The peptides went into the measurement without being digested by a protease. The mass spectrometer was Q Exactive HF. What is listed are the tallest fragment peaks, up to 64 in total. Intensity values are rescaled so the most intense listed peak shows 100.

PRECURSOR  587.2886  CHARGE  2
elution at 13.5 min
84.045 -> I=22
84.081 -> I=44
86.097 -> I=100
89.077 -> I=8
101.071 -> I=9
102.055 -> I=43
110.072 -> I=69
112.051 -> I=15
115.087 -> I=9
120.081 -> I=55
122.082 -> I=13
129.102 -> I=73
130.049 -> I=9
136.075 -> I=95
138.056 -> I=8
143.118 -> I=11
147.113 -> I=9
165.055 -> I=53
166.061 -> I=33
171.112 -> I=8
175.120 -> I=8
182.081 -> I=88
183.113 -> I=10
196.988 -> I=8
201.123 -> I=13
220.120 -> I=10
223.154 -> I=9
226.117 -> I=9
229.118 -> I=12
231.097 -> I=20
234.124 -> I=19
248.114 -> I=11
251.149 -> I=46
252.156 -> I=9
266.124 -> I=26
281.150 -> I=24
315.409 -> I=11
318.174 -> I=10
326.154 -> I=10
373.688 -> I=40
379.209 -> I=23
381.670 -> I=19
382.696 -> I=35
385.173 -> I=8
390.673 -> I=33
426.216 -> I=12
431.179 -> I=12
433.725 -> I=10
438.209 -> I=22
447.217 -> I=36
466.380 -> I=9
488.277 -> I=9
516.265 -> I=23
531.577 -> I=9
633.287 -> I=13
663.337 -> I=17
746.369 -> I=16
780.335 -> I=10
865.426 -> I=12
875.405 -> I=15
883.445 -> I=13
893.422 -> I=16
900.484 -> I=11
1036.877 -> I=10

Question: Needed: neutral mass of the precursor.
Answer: That works out to 1172.563 Da: (m/z − 1.00728) × 2.

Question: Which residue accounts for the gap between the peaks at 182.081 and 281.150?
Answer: With a residue mass of 99.068, valine (V) matches the gap of 99.069.

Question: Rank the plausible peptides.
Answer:
1) IHQHFTEVY - 99%

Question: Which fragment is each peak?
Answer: imm(L/I) = 86.10, imm(Y) = 136.08, y1 = 182.08, imm(H) = 110.07, imm(F) = 120.08, b2 = 251.15, imm(E) = 102.06, b6-H2O^2+ = 373.69, b7^2+ = 447.22, b6^2+ = 382.70, int. HQ = 266.12, y2 = 281.15, b4 = 516.27, b3 = 379.21, b7-H2O^2+ = 438.21, imm(E-H2O) = 84.05, int. TE = 231.10, b5 = 663.34, b6-H2O = 746.37, b7 = 893.42, b7-H2O = 875.41, int. EV-CO = 201.12, int. EV = 229.12, a7 = 865.43, imm(Q) = 101.07, a2 = 223.15

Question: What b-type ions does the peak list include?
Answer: b2, b3, b4, b5, b6 and b7.

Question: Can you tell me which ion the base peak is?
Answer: Identity of m/z 86.097: imm(L/I) - the immonium ion of leucine or isoleucine.

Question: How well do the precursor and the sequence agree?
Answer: Calc. m/z 587.2880, error +1.0 ppm.

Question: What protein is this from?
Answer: Kelch-like protein 7 (KLHL7, Q8IXQ5), residues 169 to 177.